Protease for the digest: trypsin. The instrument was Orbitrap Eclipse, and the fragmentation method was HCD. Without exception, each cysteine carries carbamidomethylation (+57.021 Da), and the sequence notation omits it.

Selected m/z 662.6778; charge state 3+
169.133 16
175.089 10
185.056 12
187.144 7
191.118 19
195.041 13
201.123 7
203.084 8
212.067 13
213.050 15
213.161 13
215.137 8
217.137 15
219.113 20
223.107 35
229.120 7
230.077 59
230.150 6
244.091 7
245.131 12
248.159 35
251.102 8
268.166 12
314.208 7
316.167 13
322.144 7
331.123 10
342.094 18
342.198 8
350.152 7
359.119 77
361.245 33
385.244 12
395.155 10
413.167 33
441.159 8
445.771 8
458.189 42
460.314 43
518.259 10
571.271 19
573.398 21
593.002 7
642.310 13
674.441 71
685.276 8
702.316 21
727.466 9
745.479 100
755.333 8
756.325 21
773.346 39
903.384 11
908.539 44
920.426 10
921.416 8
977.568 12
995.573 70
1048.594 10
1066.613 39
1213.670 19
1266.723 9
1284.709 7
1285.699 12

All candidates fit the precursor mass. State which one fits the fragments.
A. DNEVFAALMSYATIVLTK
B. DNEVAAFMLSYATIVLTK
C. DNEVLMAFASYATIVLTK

(C)

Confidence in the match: high
Fragment ions: y7 745.48; b3 359.12; y6 674.44; y9 995.57; b2 230.08; y8 908.54; y4 460.31; b4 458.19; y10 1066.61; b7 773.35; y2 248.16; int(SY-CO) 223.11; y3 361.25; y5 573.40; b7-NH3 756.33; b6 702.32; int(AF) 219.11; y11 1213.67; int(AF-CO) 191.12; b5 571.27; b3-NH3 342.09; b2-NH3 213.05; int(LM-CO) 217.14; b2-H2O 212.07; int(LMA) 316.17; int(VL) 213.16; y9-H2O 977.57; int(ATIV) 385.24; int(LM) 245.13; b8-NH3 903.38; y10-H2O 1048.59; a3 331.12; b8 920.43; int(MA-CO) 175.09; y7-H2O 727.47; y12-H2O 1266.72; y8-H2O^2 445.77; int(MA) 203.08; b6-NH3 685.28; b4-NH3 441.16; int(TI) 215.14; b7-H2O 755.33; int(SY) 251.10; int(EV-CO) 201.12; int(EV) 229.12; y12 1284.71; int(TI-CO) 187.14; int(TIV) 314.21; int(MAF) 350.15; int(NE) 244.09; y2-H2O 230.15